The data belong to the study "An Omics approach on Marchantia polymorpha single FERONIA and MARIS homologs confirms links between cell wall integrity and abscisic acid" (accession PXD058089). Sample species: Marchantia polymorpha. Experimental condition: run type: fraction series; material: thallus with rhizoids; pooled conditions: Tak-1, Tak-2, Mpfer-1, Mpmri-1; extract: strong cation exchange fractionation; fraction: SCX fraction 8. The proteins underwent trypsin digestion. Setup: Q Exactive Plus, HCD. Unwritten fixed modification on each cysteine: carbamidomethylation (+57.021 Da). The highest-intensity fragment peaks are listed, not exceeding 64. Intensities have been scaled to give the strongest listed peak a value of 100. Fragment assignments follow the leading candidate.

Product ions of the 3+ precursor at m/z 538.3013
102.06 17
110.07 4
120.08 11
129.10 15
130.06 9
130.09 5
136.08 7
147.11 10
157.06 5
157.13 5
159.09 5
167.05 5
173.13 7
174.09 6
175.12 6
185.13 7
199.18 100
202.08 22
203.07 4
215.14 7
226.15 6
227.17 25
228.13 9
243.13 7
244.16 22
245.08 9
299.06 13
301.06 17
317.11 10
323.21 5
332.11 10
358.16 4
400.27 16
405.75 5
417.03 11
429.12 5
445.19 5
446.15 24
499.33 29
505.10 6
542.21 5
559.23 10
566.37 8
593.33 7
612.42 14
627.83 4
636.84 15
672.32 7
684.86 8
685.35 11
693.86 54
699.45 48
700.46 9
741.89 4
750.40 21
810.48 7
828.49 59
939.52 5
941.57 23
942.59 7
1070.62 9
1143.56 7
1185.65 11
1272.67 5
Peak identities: {"y1": 147.11, "y2": 244.16, "y3": 400.27, "y4": 499.33, "y5": 612.42, "y6": 699.45, "y7": 828.49, "y8": 941.57, "y9": 1070.62, "y10": 1185.65, "y10++": 593.33, "y11": 1272.67, "y11++": 636.84, "y12++": 693.86, "y13++": 750.40, "b2": 227.17, "b6": 672.32, "y1-H2O": 129.10, "y1-NH3": 130.09, "y2-H2O": 226.15, "y7-H2O": 810.48, "y7-H2O++": 405.75, "y11-H2O++": 627.83, "y12-H2O++": 684.86, "y12-NH3++": 685.35, "y13-NH3++": 741.89, "b3-H2O": 323.21, "a2": 199.18, "internal-NS-CO": 174.09, "internal-NS": 202.08, "internal-SD": 203.07, "internal-EI-CO": 215.14, "internal-IN": 228.13, "internal-EI": 243.13, "internal-DE": 245.08, "internal-NSD": 317.11, "internal-SDE": 332.11, "internal-DEI": 358.16, "internal-SDEI": 445.19, "internal-NSDE": 446.15, "E immonium": 102.06}
Shortlist:
1) IINSDEIQ[Deamidated]SIVRPK - 0.99
Molecular formula: C70H121N19O24
Calculated mass: 1611.8832 Da
Matched intensity: 80%
Bonds covered: 13 of 13
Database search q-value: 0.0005
Protein: Large ribosomal subunit protein uL4 C-terminal domain-containing protein (AXG93_2779s1090, A0A176W4M1)
Position in protein: 294-307
Species: Marchantia polymorpha
Observed mass: 1611.882 Da
Order taken from the database: none